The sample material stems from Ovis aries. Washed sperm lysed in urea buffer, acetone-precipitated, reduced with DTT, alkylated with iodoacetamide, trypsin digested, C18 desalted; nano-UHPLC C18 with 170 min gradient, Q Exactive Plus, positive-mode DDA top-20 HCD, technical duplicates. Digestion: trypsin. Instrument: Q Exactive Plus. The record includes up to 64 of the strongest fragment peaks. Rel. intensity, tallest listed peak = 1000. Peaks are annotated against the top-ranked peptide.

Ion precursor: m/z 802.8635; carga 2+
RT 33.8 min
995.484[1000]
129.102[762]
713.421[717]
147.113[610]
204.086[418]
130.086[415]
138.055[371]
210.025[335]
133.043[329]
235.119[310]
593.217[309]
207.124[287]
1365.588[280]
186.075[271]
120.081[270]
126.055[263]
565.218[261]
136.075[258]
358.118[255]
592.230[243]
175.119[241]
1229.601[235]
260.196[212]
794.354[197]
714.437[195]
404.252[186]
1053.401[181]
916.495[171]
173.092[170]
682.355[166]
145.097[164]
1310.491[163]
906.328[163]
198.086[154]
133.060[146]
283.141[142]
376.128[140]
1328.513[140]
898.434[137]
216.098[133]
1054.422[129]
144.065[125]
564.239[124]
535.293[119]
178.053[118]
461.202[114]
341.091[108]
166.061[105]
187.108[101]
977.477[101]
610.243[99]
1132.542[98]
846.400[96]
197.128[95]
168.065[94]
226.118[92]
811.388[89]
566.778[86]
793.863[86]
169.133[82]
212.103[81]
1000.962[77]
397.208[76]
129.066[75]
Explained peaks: 147.113 = y1, 260.196 = y2, 404.252 = y4, 535.293 = y5, 682.355 = y6, 811.388 = y7, 898.434 = y8, 995.484 = y9, 1132.542 = y10, 566.778 = y10²⁺, 1229.601 = y11, 216.098 = b2, 376.128 = b3, 610.243 = b5, 129.102 = y1-H2O, 130.086 = y1-NH3, 977.477 = y9-H2O, 198.086 = b2-H2O, 358.118 = b3-H2O, 592.230 = b5-H2O, 593.217 = b5-NH3, 906.328 = b8-NH3, 1053.401 = b9-NH3, 1328.513 = b12-NH3, 793.863 = precursor-H2O²⁺, 794.354 = precursor-NH3²⁺, 207.124 = internal-PH-CO, 235.119 = internal-PH, 461.202 = internal-PSEF, 120.081 = imm(F), 133.043 = imm(C(cam))
Putative peptide: QSC[+57.0215]PHPSEFMGSIK
Estimated probability: 99%
Calculated mass: 1603.7123 Da | Share of listed intensity explained: 55% | Neutral mass: 1603.712 Da | Order not shown by the fragments: Q1-S2, G11-S12